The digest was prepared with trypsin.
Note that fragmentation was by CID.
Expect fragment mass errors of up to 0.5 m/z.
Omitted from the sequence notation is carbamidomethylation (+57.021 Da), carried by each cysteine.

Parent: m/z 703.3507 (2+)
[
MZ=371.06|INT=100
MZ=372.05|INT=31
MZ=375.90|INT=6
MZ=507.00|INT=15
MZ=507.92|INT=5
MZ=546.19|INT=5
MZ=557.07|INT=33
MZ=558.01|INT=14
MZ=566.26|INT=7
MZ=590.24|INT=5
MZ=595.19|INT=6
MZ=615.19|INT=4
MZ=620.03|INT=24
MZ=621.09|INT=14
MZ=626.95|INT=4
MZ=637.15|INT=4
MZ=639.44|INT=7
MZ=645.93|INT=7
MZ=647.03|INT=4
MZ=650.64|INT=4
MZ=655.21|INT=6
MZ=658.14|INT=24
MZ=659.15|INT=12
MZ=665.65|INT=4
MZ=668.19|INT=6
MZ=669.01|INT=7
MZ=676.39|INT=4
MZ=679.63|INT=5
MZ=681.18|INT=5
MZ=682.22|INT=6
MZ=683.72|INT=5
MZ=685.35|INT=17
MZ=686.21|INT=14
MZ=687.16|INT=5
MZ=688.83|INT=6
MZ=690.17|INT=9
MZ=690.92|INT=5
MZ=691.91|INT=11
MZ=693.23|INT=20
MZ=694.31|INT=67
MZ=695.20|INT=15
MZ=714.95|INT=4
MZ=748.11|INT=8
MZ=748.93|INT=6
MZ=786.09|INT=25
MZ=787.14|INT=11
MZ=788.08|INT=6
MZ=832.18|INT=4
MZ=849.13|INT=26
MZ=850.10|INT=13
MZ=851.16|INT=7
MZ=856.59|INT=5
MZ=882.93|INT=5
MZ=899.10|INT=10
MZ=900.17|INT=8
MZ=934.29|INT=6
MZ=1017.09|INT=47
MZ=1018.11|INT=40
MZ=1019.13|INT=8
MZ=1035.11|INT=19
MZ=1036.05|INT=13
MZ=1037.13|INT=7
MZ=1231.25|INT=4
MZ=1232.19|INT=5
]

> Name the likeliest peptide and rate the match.
[-17.0265]-QYTMLQTWPVR 0.98

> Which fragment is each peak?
{"371.06": "y3", "372.05": "y3 iso1", "375.90": "b3", "507.00": "b4", "507.92": "b4 iso1", "557.07": "y4", "558.01": "y4 iso1", "566.26": "y9^2", "620.03": "b5", "658.14": "y5", "659.15": "y5 iso1", "694.31": "prec-H2O^2", "748.11": "b6", "786.09": "y6", "787.14": "y6 iso1", "832.18": "b7-NH3", "849.13": "b7", "850.10": "b7 iso1", "1035.11": "b8", "1036.05": "b8 iso1", "1231.25": "b10"}

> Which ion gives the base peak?
The identity of the m/z 371.06 peak is y3: the last 3 residues (PVR), charge 1+.

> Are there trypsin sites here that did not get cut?
No missed sites.

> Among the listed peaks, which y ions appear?
y3, y4, y5, y6 and y9.